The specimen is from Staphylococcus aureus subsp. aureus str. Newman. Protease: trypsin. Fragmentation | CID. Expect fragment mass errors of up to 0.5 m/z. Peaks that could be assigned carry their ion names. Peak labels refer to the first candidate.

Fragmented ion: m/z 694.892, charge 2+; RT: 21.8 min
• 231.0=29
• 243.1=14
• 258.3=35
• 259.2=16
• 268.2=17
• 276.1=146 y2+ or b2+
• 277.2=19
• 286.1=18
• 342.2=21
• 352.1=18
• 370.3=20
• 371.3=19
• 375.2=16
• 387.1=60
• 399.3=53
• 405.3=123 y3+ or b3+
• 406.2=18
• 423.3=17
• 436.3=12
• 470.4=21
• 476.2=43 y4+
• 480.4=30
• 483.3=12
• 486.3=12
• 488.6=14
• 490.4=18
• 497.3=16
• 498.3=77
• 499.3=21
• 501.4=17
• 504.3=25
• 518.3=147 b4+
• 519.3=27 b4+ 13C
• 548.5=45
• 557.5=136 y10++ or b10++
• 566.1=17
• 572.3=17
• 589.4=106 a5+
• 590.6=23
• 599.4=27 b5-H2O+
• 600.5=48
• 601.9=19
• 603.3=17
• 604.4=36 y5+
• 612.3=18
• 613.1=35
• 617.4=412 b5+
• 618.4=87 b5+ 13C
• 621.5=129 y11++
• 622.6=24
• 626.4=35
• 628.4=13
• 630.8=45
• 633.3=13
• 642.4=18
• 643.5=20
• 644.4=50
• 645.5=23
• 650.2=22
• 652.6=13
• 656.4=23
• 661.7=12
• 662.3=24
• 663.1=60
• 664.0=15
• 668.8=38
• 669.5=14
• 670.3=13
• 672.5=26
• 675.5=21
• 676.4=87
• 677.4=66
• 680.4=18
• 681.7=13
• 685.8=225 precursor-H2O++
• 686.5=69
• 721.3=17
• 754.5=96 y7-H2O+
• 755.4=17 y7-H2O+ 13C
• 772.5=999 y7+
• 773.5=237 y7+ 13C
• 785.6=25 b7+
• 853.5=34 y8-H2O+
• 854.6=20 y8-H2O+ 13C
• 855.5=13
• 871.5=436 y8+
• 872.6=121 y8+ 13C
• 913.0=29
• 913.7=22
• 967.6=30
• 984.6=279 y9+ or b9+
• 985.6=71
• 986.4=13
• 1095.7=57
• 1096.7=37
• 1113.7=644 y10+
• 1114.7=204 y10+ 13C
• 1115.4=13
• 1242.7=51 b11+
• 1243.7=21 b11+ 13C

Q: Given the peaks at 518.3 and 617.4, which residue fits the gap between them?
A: Here the gap is 99.1, a match for valine (V) with its residue mass of 99.1.

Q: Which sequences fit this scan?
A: FKEIVPAKAEEK - confident

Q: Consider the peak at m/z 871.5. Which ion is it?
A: m/z 871.5 corresponds to y8+, i.e. the last 8 residues (VPAKAEEK), charge 1+.

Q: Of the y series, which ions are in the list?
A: y4, y5, y7, y8, y10 and y11.